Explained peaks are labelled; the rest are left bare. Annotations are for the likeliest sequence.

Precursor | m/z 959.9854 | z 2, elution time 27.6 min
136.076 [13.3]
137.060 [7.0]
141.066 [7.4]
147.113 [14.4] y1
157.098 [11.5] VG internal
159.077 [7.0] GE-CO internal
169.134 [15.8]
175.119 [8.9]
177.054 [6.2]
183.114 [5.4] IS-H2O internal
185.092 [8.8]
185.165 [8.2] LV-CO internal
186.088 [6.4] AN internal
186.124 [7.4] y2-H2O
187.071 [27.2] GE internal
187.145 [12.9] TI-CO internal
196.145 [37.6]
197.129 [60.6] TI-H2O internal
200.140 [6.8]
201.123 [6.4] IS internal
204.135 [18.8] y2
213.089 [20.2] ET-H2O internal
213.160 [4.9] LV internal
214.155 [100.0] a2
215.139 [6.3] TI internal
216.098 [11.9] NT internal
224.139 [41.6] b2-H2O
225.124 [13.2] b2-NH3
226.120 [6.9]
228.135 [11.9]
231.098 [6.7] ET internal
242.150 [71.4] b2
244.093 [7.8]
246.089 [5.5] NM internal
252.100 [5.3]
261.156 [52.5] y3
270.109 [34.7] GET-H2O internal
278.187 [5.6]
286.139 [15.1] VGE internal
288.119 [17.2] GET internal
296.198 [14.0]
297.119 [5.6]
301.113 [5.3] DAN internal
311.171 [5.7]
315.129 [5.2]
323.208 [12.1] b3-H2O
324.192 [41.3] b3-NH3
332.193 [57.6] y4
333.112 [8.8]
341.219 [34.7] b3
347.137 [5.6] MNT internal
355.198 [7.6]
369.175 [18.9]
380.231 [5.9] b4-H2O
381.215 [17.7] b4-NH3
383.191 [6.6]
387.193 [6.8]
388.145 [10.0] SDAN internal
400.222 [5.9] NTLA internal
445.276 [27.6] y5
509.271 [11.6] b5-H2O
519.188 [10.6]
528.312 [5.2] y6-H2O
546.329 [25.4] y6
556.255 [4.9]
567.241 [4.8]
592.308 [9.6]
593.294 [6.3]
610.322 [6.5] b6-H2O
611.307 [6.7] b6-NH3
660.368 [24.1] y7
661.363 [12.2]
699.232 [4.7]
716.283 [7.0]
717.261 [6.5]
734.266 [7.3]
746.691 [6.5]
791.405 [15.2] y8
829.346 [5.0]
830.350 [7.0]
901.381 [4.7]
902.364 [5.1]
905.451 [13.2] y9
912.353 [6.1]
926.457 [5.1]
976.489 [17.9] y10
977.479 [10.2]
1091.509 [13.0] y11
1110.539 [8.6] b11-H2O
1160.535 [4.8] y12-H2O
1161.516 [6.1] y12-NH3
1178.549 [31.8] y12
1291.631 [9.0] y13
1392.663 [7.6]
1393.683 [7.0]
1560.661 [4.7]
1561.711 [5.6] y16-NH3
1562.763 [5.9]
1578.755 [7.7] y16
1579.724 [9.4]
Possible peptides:
1. QLVGETISDANMNTLAGGK (confidence 0.99)
Modified residues: none; Monoisotopic mass: 1917.9466 Da; Precursor mass error: +5.0 ppm; Matched intensity: 73%; Bond coverage: 15 of 18; Order not shown by the fragments: Q1-L2, G4-T6

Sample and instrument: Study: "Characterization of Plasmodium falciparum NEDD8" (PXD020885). Biological source: Saccharomyces cerevisiae. Recorded for this sample: strain: BY4741; material: anti-HA immunoprecipitate of cell lysate; genotype: rub1 deletion expressing HA-tagged P. falciparum NEDD8; treatment: anti-HA immunoprecipitation; medium: YPD; extract: in-gel tryptic digest. Proteins were cut into peptides with trypsin. Spectra were acquired by HCD fragmentation; the instrument was Q Exactive HF.